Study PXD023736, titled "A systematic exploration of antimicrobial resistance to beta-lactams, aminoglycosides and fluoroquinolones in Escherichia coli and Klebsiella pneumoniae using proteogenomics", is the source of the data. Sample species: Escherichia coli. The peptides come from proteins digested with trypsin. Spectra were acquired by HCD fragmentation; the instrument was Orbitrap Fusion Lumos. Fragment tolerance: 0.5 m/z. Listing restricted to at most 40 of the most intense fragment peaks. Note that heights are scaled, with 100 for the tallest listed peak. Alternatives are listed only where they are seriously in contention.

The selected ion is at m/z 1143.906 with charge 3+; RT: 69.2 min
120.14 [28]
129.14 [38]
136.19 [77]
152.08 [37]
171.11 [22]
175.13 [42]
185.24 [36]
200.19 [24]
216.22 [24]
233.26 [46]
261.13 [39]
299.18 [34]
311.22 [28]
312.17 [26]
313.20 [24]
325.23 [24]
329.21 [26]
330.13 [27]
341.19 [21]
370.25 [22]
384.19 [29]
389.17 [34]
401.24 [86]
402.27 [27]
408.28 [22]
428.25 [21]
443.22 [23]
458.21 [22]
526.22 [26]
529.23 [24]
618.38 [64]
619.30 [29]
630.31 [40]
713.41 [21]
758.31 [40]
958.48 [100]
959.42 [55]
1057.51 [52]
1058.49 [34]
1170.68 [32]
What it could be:
1. VAQALDDLQNAQNDLASYNSQLVSLQTQPER [90%]
PTMs: none
Chemical formula: C144H233N43O54
Monoisotopic mass: 3428.6808 Da
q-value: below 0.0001
Observed mass: 3428.696 Da
Residues the ladder does not order: V1-A2, L5-D7, L8-Q21, S24-L25, P29-E30
Annotation:
immonium Y: 136.19
b_2: 171.11
y_1: 175.13
b_3: 299.18
b_4: 370.25
y_3-NH3: 384.19
y_3: 401.24
y_3 M+1: 402.27
y_4: 529.23
y_5: 630.31
b_7: 713.41
y_6: 758.31
y_8: 958.48
y_8 M+1: 959.42
y_9: 1057.51
y_9 M+1: 1058.49
y_10: 1170.68